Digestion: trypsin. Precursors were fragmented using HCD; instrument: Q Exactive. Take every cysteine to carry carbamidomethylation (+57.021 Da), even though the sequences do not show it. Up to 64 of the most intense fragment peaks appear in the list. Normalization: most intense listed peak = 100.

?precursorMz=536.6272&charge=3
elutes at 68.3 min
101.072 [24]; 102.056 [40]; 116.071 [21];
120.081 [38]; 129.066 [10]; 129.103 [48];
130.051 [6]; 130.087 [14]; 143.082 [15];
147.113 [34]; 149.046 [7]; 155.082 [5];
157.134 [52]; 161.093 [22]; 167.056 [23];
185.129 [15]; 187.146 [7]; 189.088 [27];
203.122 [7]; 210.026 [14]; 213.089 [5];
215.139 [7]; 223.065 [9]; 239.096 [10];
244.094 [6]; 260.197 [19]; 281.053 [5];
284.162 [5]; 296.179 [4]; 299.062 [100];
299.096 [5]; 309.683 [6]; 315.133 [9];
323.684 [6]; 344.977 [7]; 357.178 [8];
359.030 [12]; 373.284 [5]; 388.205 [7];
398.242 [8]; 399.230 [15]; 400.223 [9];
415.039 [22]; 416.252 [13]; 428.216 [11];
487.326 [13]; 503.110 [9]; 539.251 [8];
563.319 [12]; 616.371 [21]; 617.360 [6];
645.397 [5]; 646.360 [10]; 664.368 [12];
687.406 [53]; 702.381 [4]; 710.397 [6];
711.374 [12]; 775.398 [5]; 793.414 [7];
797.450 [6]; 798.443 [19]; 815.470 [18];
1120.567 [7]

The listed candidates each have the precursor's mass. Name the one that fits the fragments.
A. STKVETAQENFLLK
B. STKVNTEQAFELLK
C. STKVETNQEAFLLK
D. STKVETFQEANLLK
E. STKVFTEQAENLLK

The answer is E. The number of matched b and y ions is 8 for A, 8 for B, 8 for C, 12 for D and 15 for E.

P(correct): 99%
Peak labels:
ion	m/z
y6+	687.406
y1-H2O+	129.103
imm E	102.056
imm F	120.081
y1+	147.113
b2+	189.088
imm Q	101.072
a2+	161.093
y5+	616.371
y7-NH3+	798.443
y2+	260.197
y7+	815.470
b4-NH3+	399.230
y1-NH3+	130.087
y4+	487.326
b4+	416.252
b5+	563.319
b6+	664.368
internal-AENL	428.216
y11++	646.360
internal-AEN	315.133
b4-H2O+	398.242
internal-ENL	357.178
b7+	793.414
b7-H2O++	388.205
y3++	187.146
b6-H2O++	323.684
y7-H2O+	797.450
y12++	710.397
internal-EN	244.094
y3+	373.284
b7-H2O+	775.398